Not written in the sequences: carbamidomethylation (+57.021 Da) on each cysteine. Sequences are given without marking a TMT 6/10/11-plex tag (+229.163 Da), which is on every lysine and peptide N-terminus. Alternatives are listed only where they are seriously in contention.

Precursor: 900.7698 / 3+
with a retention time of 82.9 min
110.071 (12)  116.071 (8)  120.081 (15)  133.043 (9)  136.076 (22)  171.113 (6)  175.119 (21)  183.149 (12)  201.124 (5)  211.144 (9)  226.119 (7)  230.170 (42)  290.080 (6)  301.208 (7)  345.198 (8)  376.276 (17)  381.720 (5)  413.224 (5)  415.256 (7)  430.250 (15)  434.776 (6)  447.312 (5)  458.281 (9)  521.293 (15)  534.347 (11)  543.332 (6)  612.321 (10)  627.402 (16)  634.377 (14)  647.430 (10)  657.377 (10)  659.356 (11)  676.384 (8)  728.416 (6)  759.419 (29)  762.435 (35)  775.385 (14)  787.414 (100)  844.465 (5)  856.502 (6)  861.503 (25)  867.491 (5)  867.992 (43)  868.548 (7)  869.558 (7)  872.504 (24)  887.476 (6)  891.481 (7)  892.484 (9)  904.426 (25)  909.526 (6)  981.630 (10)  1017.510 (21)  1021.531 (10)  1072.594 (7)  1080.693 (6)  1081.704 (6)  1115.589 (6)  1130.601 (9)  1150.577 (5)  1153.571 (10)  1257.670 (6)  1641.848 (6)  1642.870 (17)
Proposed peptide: YQLQVCESGEM(ox)LLEYAQTHR - firm, 99%
Modified residues: oxidation on M11
Elemental formula: C113[13C]4H183N30[15N]O38S2
Precursor error: -0.4 ppm
Explained intensity: 35%
Backbone bonds with an ion: 13 of 19
Precursor neutral mass: 2699.288 Da
Assigned peaks: y1 +R = 175.12, y3 +TH = 413.22, y5 +AQ = 612.32, y6 +Y = 775.39, y7 +E = 904.43, y8 +L = 1017.51, y9 +L = 1130.60, b2 +YQ = 521.29, b3 +L = 634.38, b4 +Q = 762.44, b5 +V = 861.50, b6 +C = 1021.53, b7 +E = 1150.58, imm(H) = 110.07, imm(C(cam)) = 133.04, imm(Y) = 136.08, tag ion = 230.17

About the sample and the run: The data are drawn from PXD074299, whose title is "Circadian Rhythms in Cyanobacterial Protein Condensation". The biological material was derived from Synechococcus elongatus PCC 7942 = FACHB-805. Sample conditions: strain: PCC 7942; time: dawn; extract: soluble supernatant fraction. The digest was prepared with trypsin. These are HCD spectra acquired on Orbitrap Fusion Lumos.